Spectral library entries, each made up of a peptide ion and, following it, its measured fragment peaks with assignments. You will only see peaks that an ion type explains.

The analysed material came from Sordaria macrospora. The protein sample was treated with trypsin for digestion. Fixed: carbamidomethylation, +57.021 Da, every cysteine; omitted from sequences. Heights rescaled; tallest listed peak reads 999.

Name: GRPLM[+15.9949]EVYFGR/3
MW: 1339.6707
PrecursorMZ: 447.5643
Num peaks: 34
112.087 12 immonium R-NH3
120.081 58 immonium F
136.075 168 immonium Y
158.093 48 y1-NH3+
175.119 92 y1+
183.149 52 int(PL-CO)
197.103 95 b2-NH3+
211.145 12 int(PL)
214.130 65 b2+
215.115 53 y2-NH3+
232.140 90 y2+
277.086 24 int(M[+15.9949]E)
283.144 83 int(YF-CO)
286.154 142 b5++
311.139 26 int(YF)
350.675 83 b6++
358.181 14 int(PLM[+15.9949])
362.182 62 y3-NH3+
379.209 263 y3+
396.271 60 a4+
400.212 15 b7++
424.267 275 b4+
487.221 25 int(PLM[+15.9949]E)
507.304 44 b5-CH4SO+
525.244 38 y4-NH3+
542.271 999 y4+
571.300 128 b5+
636.346 309 b6-CH4SO+
641.338 152 y5+
672.350 109 a6+
700.344 415 b6+
735.409 14 b7-CH4SO+
770.384 212 y6+
799.413 57 b7+
Conf.: almost certain, 99%

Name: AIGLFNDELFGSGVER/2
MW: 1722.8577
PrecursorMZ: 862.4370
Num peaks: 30
120.081 243 immonium F
143.118 92 int(IG-CO)
157.134 320 a2+
171.113 29 int(IG)
175.119 130 y1+
185.129 243 b2+
230.079 27 int(ND)
242.150 579 b3+
262.119 37 int(FN)
304.161 43 y2+
318.181 98 int(GLF)
327.239 230 a4+
355.234 93 b4+
377.143 25 int(FND)
460.253 107 y4+
547.279 91 y5+
604.307 590 y6+
685.325 21 y12++
714.346 48 b7-NH3+
751.373 663 y7+
843.378 26 b8-NH3+
864.457 555 y8+
975.482 104 y9-H2O+
993.498 448 y9+
1108.526 469 y10+
1205.535 118 y11-NH3+
1222.575 999 y11+
1351.621 35 y12-H2O+
1369.644 884 y12+
1539.741 340 y14+
Conf.: almost certain, 99%

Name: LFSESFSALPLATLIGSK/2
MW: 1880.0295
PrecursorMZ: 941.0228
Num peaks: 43
147.113 14 y1+
199.072 16 int(SE-H2O)
207.113 18 int(FS-CO)
211.145 16 int(LP)
217.081 57 int(SE)
233.165 190 a2+
234.145 11 y2+
235.107 58 int(FS)
261.160 123 b2+
282.181 43 int(ALP)
286.103 60 int(SES-H2O)
291.166 107 y3+
304.112 61 int(SES)
330.181 100 b3-H2O+
346.141 43 int(FSE-H2O)
348.192 88 b3+
364.150 24 int(FSE)
383.230 23 int(PLAT)
404.250 96 y4+
451.184 35 int(FSES)
459.224 42 b4-H2O+
496.313 87 int(PLATL)
517.334 70 y5+
564.266 23 b5+
609.397 94 int(PLATLI)
618.385 99 y6+
689.421 75 y7+
693.318 15 b6-H2O+
851.390 42 b8-H2O+
869.396 12 b8+
881.550 35 y9-H2O+
882.534 15 y9-NH3+
899.559 999 y9+
964.485 16 b9-H2O+
1012.635 232 y10+
1083.678 175 y11+
1153.694 10 y12-NH3+
1170.709 287 y12+
1317.776 112 y13+
1318.779 128 y13+ 13C
1404.805 93 y14+
1405.808 134 y14+ 13C
1620.877 25 y16+
Conf.: almost certain, 99%